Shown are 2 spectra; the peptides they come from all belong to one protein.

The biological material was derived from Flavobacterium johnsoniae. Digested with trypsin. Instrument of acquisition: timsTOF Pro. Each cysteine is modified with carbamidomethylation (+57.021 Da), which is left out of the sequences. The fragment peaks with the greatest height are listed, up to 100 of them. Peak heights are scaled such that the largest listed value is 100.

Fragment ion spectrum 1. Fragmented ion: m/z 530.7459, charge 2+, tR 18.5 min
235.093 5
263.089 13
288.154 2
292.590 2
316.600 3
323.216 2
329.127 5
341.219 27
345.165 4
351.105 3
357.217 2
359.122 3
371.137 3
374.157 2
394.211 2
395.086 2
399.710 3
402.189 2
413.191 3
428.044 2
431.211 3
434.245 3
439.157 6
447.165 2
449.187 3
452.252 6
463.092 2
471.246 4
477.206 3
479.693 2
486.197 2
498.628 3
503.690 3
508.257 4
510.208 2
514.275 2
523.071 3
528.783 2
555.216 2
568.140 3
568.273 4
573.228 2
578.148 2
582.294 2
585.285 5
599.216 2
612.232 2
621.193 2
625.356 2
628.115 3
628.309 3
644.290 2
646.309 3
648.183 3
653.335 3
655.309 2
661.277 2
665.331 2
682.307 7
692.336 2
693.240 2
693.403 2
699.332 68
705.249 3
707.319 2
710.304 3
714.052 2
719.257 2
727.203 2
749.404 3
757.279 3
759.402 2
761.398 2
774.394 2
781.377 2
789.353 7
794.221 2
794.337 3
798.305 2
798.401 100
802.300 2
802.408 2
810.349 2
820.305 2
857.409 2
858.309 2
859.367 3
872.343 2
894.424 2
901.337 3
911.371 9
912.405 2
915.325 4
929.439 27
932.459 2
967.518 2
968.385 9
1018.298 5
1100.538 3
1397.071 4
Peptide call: MMVNDEPPK
Conf.: 99%
Also possible: none found
Assignments:
mz,ion
235.09,a2
263.09,b2
341.22,y3
359.12,internal NDE
452.25,y4-H2O
585.29,y5
682.31,y6-NH3
699.33,y6
781.38,y7-NH3
798.40,y7
929.44,y8

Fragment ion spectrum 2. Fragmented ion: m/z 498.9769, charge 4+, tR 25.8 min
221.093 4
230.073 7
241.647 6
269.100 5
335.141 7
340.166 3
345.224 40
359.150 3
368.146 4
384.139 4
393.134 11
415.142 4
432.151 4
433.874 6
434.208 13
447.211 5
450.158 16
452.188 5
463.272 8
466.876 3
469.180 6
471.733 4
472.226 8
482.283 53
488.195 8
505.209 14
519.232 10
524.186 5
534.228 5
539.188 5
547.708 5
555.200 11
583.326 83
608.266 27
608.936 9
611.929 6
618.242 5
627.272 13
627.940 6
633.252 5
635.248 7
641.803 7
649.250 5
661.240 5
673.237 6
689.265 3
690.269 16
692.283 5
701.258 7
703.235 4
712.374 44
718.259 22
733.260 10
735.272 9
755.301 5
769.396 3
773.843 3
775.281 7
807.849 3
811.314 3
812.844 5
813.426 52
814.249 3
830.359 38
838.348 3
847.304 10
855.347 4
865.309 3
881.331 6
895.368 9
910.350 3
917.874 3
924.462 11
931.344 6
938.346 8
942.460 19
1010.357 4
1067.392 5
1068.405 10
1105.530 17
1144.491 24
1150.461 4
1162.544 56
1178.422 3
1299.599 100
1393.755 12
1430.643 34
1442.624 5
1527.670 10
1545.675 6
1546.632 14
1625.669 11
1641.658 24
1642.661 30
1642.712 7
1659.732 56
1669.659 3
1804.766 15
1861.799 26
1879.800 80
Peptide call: LGYNDMHGYETETHIGR
Conf.: 99%
Also possible: none found
Assignments:
mz,ion
221.09,internal GY
241.65,y4^2+
345.22,y3
433.87,y11^3+
450.16,internal GYND
471.73,y8^2+
482.28,y4
583.33,y5
608.27,y15^3+
627.27,y16^3+
641.80,y11-NH3^2+
712.37,y6
813.43,y7
830.36,y14^2+
924.46,y8-H2O
942.46,y8
1105.53,y9
1162.54,y10
1299.60,y11
1430.64,y12
1527.67,y13-H2O
1545.68,y13
1642.71,y14-NH3
1659.73,y14
1804.77,y15-H2O
1861.80,y16-H2O
1879.80,y16

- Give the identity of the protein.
  Multicopper oxidase, type 3 (Fjoh_3078, A5FFC4).

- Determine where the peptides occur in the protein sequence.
  MMVNDEPPK (124-132), LGYNDMHGYETETHIGR (729-745).

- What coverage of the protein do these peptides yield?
  Coverage: 26 of 871 residues, 3%.